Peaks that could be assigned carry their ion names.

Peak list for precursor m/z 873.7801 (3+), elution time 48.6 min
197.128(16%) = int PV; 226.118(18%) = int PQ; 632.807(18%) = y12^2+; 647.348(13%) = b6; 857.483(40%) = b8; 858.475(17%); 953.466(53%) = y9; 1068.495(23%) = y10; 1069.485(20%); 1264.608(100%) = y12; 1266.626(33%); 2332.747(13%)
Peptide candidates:
- ILHPGEPLPQSWPVDGTTGYDALR - 60%

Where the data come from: The sample is from Amycolatopsis mediterranei S699. Conditions of this sample: material: cells. Proteolytic enzyme: trypsin. Acquisition instrument: Q Exactive.